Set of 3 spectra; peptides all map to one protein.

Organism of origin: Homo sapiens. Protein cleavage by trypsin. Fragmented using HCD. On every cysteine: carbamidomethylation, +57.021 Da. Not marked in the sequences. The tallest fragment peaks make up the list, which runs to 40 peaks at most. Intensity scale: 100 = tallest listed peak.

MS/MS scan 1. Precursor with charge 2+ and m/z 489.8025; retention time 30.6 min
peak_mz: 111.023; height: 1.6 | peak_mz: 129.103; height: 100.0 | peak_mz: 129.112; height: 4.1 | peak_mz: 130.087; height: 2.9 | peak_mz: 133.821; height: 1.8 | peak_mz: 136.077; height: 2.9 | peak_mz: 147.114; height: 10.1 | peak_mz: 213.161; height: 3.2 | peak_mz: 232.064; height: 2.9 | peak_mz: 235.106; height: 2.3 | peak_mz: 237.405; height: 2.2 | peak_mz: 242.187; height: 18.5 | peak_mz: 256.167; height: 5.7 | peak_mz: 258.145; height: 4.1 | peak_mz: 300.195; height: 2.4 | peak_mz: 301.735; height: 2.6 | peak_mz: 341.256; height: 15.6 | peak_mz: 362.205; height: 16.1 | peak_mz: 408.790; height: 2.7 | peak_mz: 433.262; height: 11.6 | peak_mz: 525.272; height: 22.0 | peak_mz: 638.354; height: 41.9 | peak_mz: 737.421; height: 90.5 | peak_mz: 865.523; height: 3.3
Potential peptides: {"LKVLYSQK": "99%"}
Assigned peaks: 129.10 (y1-H2O), 130.09 (y1-NH3), 136.08 (imm(Y)), 147.11 (y1), 213.16 (internal VL), 242.19 (b2), 258.15 (y2-NH3), 341.26 (b3), 362.21 (y3), 433.26 (y7^2+), 525.27 (y4), 638.35 (y5), 737.42 (y6), 865.52 (y7)

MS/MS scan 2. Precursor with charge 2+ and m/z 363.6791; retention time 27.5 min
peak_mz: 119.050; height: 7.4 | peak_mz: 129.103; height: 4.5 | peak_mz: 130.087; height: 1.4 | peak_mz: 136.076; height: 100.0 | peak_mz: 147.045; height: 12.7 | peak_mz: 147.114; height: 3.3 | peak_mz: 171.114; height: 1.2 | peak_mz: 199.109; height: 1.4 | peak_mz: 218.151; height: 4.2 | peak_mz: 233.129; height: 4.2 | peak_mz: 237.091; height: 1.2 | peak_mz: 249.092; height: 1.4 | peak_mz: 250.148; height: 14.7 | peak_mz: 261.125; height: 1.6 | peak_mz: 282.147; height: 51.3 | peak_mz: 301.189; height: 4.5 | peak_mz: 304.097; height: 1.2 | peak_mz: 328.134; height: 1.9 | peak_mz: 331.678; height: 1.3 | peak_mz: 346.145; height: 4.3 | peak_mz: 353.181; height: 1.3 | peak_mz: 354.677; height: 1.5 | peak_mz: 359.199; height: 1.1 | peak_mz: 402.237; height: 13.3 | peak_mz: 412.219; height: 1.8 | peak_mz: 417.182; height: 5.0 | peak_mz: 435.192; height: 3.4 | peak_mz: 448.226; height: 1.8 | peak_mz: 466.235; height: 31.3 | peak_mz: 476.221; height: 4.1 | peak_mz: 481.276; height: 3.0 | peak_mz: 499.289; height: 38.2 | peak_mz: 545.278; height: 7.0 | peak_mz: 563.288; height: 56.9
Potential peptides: {"YPTM[Oxidation]AK": "95%"}
Assigned peaks: 129.10 (y1-H2O), 130.09 (y1-NH3), 136.08 (imm(Y)), 147.11 (y1), 171.11 (internal PT-CO), 199.11 (internal PT), 218.15 (y2), 233.13 (a2), 249.09 (internal TM[Oxidation]), 250.15 (y5-CH4SO^2+), 261.13 (b2), 282.15 (y5^2+), 301.19 (y3-CH4SO), 328.13 (internal PTM[Oxidation]-H2O), 331.68 (precursor-CH4SO^2+), 346.15 (internal PTM[Oxidation]), 354.68 (precursor-H2O^2+), 402.24 (y4-CH4SO), 417.18 (internal PTM[Oxidation]A), 448.23 (y4-H2O), 466.24 (y4), 499.29 (y5-CH4SO), 545.28 (y5-H2O), 563.29 (y5)

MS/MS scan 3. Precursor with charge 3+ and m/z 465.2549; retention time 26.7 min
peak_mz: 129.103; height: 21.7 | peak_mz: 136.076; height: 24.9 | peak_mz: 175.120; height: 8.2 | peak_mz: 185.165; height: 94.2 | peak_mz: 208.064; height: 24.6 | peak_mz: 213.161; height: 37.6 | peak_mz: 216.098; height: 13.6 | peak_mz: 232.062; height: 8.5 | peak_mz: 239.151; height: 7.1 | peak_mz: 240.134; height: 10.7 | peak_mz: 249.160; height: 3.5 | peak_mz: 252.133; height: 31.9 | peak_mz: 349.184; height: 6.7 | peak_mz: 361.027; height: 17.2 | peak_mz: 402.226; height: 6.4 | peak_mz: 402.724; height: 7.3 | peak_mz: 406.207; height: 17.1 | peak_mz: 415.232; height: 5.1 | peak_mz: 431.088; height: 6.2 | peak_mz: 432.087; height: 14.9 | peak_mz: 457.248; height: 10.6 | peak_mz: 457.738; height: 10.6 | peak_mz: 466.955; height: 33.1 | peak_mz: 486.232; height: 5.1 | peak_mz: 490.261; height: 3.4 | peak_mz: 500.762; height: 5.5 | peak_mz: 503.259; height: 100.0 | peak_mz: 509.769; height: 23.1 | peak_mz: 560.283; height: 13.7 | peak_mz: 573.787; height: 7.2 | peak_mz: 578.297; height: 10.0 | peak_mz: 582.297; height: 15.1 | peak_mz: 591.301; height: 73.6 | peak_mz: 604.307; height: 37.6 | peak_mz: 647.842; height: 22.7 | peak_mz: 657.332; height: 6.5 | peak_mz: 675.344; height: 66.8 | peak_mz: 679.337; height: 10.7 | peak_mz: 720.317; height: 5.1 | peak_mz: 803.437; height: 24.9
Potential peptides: {"VLYSQKATPGSSR": "99%"}
Assigned peaks: 136.08 (imm(Y)), 175.12 (y1), 185.17 (a2), 213.16 (b2), 216.10 (internal SQ), 252.13 (y5^2+), 349.18 (y3), 402.23 (y8^2+), 406.21 (y4), 415.23 (internal SQKA), 457.25 (y9-H2O^2+), 457.74 (y9-NH3^2+), 486.23 (y5-NH3), 500.76 (y10-H2O^2+), 503.26 (y5), 509.77 (y10^2+), 582.30 (y11-H2O^2+), 591.30 (y11^2+), 604.31 (y6), 647.84 (y12^2+), 657.33 (y7-H2O), 675.34 (y7), 803.44 (y8)

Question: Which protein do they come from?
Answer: Cell division cycle protein 20 homolog (CDC20, Q12834).

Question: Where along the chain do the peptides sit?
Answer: LKVLYSQK (148-155), VLYSQKATPGSSR (150-162), YPTMAK (430-435).

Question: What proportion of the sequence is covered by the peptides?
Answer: Coverage = 21/499 residues = 4%.